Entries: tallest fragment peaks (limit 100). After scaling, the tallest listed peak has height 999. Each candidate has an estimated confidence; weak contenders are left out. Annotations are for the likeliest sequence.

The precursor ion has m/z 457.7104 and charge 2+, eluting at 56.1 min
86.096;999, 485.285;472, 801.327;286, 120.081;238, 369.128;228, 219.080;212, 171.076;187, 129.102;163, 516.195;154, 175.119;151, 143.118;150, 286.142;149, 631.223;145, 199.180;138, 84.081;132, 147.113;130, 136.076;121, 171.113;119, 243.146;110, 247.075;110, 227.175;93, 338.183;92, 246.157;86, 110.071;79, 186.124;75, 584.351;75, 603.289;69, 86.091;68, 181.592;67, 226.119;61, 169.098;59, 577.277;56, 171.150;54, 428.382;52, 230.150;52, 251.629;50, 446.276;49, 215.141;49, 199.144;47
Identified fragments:
mz,ion
86.096,Imm-L/I
801.327,y6
120.081,Imm-F
369.128,y2
129.102,y1-H2O
516.195,y3
143.118,a2
286.142,internal GLD
631.223,y4
84.081,Imm-K-NH3
147.113,y1
171.113,b2
Sequences that fit:
1. IGLDFC(cys)K - 90%
Calculated monoisotopic mass: 913.4038 Da
Explained intensity: 51%
Backbone bonds with an ion: 6 of 6
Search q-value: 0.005

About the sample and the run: Derived from Homo sapiens. The sample: strain: HCCLM3; material: cells; treatment: ionizing irradiation; extract: CRTC2 pull-down, tryptic digest. The protease here was trypsin. Peptides were fragmented with HCD and the spectra were recorded on Orbitrap Eclipse.